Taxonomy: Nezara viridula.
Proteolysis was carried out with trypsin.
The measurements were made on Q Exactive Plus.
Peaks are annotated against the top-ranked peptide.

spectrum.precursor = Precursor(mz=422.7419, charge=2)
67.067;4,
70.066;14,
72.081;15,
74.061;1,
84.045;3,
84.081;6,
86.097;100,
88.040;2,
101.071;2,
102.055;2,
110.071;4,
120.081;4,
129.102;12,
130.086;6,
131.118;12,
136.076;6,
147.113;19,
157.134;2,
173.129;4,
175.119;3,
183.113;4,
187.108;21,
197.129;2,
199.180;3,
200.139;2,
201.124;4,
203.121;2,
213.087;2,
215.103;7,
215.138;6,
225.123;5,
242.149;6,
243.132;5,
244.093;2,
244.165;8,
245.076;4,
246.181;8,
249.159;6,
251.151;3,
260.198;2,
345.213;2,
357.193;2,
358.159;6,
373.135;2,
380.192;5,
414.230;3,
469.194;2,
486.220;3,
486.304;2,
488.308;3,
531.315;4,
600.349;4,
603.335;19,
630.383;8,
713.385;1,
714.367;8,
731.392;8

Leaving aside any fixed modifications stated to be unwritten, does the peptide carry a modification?
The answer is no.

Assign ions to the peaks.
ion	m/z
V immonium	72.081
E-H2O immonium	84.045
K-NH3 immonium	84.081
L/I immonium	86.097
D immonium	88.040
Q immonium	101.071
E immonium	102.055
y1-H2O	129.102
y1-NH3	130.086
y1	147.113
EI-CO internal	215.138
b2-NH3	225.123
b2	242.149
EI internal	243.132
QD internal	244.093
DE internal	245.076
y2	246.181
y6-H2O(2+)	357.193
DEI internal	358.159
QDE internal	373.135
parent-NH3(2+)	414.230
b4-NH3	469.194
b4	486.220
y4	488.308
y5	603.335
y6-H2O	713.385
y6-NH3	714.367
y6	731.392

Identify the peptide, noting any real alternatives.
LQDEIVK (confidence 0.98)

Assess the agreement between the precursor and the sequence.
The error is -1.1 ppm, given a calculated m/z of 422.7424.

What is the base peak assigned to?
The peak at m/z 86.097 belongs to L/I immonium, i.e. the immonium ion of leucine or isoleucine.

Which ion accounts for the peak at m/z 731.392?
The ion at m/z 731.392 is y6, corresponding to the last 6 residues (QDEIVK), charge 1+.

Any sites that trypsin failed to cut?
Missed sites: 0.